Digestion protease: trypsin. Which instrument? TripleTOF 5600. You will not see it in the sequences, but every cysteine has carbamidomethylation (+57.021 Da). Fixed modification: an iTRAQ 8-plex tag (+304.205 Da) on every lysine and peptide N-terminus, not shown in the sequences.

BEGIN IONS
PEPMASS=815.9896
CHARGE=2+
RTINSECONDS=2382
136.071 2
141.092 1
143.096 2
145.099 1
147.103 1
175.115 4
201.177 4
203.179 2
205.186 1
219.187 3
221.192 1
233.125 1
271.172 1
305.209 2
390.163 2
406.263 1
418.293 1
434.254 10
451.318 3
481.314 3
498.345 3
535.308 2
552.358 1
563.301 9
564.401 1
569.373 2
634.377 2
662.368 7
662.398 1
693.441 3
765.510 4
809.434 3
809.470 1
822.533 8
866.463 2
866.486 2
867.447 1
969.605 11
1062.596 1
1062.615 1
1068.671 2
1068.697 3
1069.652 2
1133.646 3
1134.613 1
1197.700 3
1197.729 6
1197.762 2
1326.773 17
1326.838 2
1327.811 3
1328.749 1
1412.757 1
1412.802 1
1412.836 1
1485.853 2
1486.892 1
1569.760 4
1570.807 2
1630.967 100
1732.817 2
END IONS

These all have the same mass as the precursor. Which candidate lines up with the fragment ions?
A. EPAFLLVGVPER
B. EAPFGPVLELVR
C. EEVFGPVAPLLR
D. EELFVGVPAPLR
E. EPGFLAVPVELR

Candidate C. In terms of matched b and y ions, the counts are 3 for A, 2 for B, 13 for C, 4 for D and 2 for E.

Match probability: 99%
Fragment annotation: 271.172: y2-NH3 | 406.263: a1 | 434.254: b1 | 481.314: y4-NH3 | 498.345: y4 | 535.308: a2 | 552.358: y5-NH3 | 563.301: b2 | 569.373: y5 | 634.377: a3 | 662.368: b3 | 765.510: y7 | 809.434: b4 | 822.533: y8 | 866.463: b5 | 969.605: y9 | 1062.596: b7 | 1068.671: y10 | 1197.700: y11 | 1630.967: p